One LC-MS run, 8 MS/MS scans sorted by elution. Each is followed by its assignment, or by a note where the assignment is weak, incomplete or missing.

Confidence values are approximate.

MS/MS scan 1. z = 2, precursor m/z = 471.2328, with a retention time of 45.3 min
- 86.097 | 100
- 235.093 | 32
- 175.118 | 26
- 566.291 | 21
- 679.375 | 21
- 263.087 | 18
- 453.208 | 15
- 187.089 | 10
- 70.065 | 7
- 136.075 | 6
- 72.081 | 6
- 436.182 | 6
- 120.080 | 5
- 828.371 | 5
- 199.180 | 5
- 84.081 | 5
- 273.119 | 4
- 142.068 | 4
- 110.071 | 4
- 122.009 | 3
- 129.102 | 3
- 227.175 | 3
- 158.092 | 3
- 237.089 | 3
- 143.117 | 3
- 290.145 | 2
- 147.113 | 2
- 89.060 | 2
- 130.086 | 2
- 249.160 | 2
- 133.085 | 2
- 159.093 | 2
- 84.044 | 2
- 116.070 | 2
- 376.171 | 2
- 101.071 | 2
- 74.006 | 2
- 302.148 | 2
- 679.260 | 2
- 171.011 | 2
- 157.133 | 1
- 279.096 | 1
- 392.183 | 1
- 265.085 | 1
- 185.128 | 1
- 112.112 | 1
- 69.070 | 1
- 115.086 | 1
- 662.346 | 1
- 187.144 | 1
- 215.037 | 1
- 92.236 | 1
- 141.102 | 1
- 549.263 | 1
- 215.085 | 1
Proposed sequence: LC[+45.9877]ILYDR
Assignment confidence: very likely
Lower-ranked matches: none
Protein's organism: Bos taurus
Assigned peaks: immonium L/I (86.097), immonium Y (136.075), y1-NH3 (158.092), y1 (175.118), int. IL-CO (199.180), int. IL (227.175), a2 (235.093), b2 (263.087), y2-NH3 (273.119), int. YD (279.096), y2 (290.145), b3 (376.171), int. LYD (392.183), y3-NH3 (436.182), y3 (453.208), y4-NH3 (549.263), y4 (566.291), y5-NH3 (662.346), y5 (679.375), y6 (828.371)

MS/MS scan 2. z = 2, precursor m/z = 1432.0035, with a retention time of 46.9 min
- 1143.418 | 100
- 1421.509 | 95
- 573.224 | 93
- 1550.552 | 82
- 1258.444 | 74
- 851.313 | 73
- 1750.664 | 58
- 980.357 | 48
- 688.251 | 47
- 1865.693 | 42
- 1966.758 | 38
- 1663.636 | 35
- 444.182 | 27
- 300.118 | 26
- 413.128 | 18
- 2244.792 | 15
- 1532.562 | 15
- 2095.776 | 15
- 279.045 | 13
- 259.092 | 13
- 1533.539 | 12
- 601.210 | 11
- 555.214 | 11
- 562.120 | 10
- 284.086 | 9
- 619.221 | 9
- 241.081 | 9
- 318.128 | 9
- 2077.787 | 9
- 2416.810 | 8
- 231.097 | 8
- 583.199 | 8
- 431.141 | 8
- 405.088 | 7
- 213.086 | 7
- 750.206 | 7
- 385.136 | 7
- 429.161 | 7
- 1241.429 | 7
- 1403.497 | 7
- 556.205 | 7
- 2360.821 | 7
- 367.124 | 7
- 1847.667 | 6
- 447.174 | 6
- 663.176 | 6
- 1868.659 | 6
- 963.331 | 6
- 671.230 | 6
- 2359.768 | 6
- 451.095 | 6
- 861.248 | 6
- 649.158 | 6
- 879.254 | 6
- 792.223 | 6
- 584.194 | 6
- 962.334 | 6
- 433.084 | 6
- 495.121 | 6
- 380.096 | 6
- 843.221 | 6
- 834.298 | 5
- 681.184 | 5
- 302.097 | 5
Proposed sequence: STEEGDC[+45.9877]ETDSLEYDYEYDEN[-17.0265]GDR
Assignment confidence: long shot
Lower-ranked matches: none
Assigned peaks: int. TE-H2O (213.086), int. TE (231.097), int. EE-H2O (241.081), int. EE (259.092), int. C[+45.9877]E (279.045), int. EN[-17.0265]G (284.086), b3-H2O (300.118), int. EGD (302.097), b3 (318.128), int. C[+45.9877]ET (380.096), b4-H2O (429.161), int. EEGD (431.141), y4 (444.182), b4 (447.174), int. EGDC[+45.9877] (451.095), int. DC[+45.9877]ET (495.121), y5-H2O (555.214), y5 (573.224), b6-H2O (601.210), b6 (619.221), y6-NH3 (671.230), y6 (688.251), b7-H2O (750.206), y7 (851.313), b8-H2O (879.254), y8-NH3 (963.331), y8 (980.357), y9 (1143.418), y10-NH3 (1241.429), y10 (1258.444), y11-H2O (1403.497), y11 (1421.509), y12 (1550.552), y13 (1663.636), y14 (1750.664), y15-H2O (1847.667), y15 (1865.693), y17-H2O (2077.787), y17 (2095.776), y18 (2244.792), y20 (2416.810)

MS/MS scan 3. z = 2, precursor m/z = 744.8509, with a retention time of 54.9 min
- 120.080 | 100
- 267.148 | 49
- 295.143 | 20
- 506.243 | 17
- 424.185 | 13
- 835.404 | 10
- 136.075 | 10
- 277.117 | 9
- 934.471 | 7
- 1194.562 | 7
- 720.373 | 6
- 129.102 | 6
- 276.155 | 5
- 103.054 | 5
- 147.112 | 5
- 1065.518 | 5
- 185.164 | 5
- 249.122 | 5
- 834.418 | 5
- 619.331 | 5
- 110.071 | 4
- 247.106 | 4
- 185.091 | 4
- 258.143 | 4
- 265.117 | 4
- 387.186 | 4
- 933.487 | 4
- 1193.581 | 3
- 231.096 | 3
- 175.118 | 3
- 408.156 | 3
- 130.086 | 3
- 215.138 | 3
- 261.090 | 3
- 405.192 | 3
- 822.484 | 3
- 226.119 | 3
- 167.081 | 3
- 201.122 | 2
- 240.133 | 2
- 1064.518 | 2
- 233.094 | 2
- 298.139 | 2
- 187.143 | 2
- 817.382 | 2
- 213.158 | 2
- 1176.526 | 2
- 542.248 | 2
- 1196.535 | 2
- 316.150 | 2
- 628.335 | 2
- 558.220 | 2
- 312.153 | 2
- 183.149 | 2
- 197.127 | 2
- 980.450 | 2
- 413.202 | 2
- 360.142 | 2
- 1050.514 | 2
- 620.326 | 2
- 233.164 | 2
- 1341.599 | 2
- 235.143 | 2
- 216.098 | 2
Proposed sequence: FFEMVN(+0.98)TITEEK
Assignment confidence: very likely
Lower-ranked matches: none
Protein's organism: Canis lupus
Assigned peaks: immonium F (120.080), y1-H2O (129.102), y1-NH3 (130.086), y1 (147.112), int. TI-CO (187.143), int. TI-H2O (197.127), int. TI (215.138), int. TE (231.096), int. EM-CO (233.094), int. FE-CO (249.122), y2-H2O (258.143), int. EM (261.090), a2 (267.148), y2 (276.155), int. FE (277.117), b2 (295.143), int. VN(+0.98)T-H2O (298.139), int. VN(+0.98)T (316.150), y3-H2O (387.186), y3 (405.192), int. FEM (408.156), b3 (424.185), y4 (506.243), y5 (619.331), y6 (720.373), y7-H2O (817.382), y7 (835.404), y8 (934.471), y9 (1065.518), y10-H2O (1176.526), y10 (1194.562), b10-NH3 (1196.535), y11 (1341.599)

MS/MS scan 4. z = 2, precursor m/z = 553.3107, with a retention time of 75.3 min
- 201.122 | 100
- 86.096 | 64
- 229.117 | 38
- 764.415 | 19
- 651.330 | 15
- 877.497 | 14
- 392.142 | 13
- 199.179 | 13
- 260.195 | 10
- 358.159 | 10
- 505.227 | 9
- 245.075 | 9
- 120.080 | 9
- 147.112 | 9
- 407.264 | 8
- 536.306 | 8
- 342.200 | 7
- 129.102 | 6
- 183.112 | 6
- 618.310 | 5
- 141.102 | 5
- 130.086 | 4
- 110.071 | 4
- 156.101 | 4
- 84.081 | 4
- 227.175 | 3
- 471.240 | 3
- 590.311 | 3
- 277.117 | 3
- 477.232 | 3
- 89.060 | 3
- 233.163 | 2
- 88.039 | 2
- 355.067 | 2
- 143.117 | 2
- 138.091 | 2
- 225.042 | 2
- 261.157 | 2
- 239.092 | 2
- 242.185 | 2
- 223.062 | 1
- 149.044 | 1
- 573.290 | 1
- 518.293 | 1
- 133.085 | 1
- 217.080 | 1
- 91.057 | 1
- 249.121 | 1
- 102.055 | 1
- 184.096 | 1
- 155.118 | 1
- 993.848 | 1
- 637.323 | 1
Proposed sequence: DLLIDEFLK
Assignment confidence: near certain
Lower-ranked matches: none
Protein's organism: Canis lupus
Assigned peaks: immonium K-NH3 (84.081), immonium L/I (86.096), a1 (88.039), immonium E (102.055), immonium F (120.080), y1-H2O (129.102), y1-NH3 (130.086), y1 (147.112), int. LL-CO (199.179), a2 (201.122), int. DE-CO (217.080), int. LL (227.175), b2 (229.117), int. FL-CO (233.163), y2-H2O (242.185), int. DE (245.075), int. EF-CO (249.121), y2 (260.195), int. FL (261.157), int. EF (277.117), b3 (342.200), int. IDE (358.159), int. DEF (392.142), y3 (407.264), int. LIDE (471.240), int. IDEF (505.227), y4-H2O (518.293), y4 (536.306), y5 (651.330), y6 (764.415), y7 (877.497)

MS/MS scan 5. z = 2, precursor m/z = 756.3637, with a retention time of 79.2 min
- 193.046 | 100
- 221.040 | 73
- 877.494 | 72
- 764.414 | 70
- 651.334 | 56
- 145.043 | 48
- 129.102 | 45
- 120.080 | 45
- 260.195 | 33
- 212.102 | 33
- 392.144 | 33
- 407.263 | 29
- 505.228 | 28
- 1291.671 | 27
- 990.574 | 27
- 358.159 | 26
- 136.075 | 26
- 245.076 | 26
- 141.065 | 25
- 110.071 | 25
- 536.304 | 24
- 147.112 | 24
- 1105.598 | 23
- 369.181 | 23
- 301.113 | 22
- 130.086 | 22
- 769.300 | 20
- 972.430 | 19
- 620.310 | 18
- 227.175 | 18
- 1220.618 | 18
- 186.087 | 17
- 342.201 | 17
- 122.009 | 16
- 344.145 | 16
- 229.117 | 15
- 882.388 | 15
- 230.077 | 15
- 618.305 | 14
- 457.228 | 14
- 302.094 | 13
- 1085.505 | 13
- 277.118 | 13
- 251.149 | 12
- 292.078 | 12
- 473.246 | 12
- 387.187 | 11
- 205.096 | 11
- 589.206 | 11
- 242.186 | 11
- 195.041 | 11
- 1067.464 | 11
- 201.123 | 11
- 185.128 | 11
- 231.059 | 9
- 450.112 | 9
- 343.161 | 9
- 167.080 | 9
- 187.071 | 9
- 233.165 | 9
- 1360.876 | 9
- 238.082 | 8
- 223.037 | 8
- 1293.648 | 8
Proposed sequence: AC[+45.9877]AN[+0.9840]DLLIDEFLK
Assignment confidence: very likely
Lower-ranked matches: none
Protein's organism: Canis lupus
Assigned peaks: immonium F (120.080), y1-H2O (129.102), y1-NH3 (130.086), y1 (147.112), int. AN[+0.9840] (187.071), a2 (193.046), int. DL-CO (201.123), b2 (221.040), int. LL (227.175), int. DL (229.117), int. N[+0.9840]D (231.059), y2-H2O (242.186), int. DE (245.076), y2 (260.195), int. EF (277.118), b3 (292.078), int. AN[+0.9840]D (302.094), int. DLL (342.201), int. N[+0.9840]DL (344.145), int. IDE (358.159), int. DEF (392.144), y3 (407.263), int. N[+0.9840]DLL (457.228), int. IDEF (505.228), y4 (536.304), y5 (651.334), y6 (764.414), y7 (877.494), y8 (990.574), y9 (1105.598), y10 (1220.618), y11 (1291.671)

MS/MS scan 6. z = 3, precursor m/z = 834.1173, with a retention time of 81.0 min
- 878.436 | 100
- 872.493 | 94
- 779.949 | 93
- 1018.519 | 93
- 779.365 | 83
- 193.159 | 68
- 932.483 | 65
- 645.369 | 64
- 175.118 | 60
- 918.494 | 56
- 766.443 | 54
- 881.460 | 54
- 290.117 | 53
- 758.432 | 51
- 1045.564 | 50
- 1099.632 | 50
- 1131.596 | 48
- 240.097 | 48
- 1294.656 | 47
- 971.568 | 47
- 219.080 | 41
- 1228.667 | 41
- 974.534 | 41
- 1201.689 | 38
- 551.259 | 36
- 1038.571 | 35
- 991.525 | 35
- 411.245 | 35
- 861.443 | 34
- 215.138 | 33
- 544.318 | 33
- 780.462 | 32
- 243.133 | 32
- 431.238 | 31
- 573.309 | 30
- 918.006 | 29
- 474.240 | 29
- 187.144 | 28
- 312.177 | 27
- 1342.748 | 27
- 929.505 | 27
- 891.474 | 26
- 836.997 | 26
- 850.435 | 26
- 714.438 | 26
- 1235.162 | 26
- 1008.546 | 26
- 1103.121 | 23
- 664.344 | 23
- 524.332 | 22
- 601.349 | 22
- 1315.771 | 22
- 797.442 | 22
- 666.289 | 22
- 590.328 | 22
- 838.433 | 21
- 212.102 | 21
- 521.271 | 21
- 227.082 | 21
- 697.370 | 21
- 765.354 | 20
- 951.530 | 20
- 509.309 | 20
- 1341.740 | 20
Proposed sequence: M(+15.99)AALAVSLEQQLEQVNLTLQQR at M+1
Assignment confidence: near certain
Lower-ranked matches: none
Protein's organism: Canis lupus
Assigned peaks: y1 (175.118), b2 (219.080), b3 (290.117), y3 (431.238), b5 (474.240), b6-CH4SO (509.309), y4 (544.318), b6 (573.309), y5 (645.369), y7 (872.493), y8 (971.568), y9 (1099.632), y10 (1228.667), y11 (1341.740), y11+i (1342.748)

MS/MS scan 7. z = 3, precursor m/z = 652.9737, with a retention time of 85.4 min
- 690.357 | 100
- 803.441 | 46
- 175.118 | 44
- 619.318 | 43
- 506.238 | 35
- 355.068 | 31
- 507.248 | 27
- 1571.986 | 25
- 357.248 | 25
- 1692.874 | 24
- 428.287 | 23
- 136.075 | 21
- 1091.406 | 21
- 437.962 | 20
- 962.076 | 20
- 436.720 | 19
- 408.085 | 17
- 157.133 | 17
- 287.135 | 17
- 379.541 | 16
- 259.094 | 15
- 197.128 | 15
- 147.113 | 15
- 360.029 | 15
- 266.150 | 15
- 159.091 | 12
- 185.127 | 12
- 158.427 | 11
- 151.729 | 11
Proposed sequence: EEC[+45.9877]LQFTANALALAMER at M+1
Assignment confidence: very likely
Lower-ranked matches: none
Protein's organism: Canis lupus
Assigned peaks: int. AL-CO (157.133), y1 (175.118), int. AL (185.127), b2 (259.094), y2-NH3 (287.135), b3 (408.085), y4 (506.238), y5 (619.318), y6 (690.357), y7 (803.441)

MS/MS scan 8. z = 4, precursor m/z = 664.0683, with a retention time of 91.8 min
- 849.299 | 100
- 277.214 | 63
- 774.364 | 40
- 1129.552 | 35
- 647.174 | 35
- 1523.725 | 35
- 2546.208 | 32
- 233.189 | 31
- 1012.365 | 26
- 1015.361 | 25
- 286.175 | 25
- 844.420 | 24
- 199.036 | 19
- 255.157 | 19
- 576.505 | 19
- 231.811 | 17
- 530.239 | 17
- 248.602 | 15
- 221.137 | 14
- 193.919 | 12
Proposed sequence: RMPC[+45.9877]AEDYLSVVLNQLC[+45.9877]VLHEK at M+1
Assignment confidence: toss-up
Lower-ranked matches: none
Assigned peaks: int. SVV (286.175), y6 (774.364), b7 (849.299), b8 (1012.365), y9 (1129.552), b13 (1523.725)

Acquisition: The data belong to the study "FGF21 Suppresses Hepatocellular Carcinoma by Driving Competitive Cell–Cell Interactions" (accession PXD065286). Sample from Canis lupus familiaris. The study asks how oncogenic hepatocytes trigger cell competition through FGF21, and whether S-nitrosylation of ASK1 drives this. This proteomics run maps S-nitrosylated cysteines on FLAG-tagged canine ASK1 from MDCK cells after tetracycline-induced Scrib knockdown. The sample: strain: MDCK; material: cells; genotype: FLAG-tagged ASK1 stable expression with tetracycline-inducible Scrib shRNA; extract: biotin switch, anti-FLAG immunoprecipitation of ASK1, trypsin digest. Digestion: trypsin. What were the spectra measured on? Q Exactive.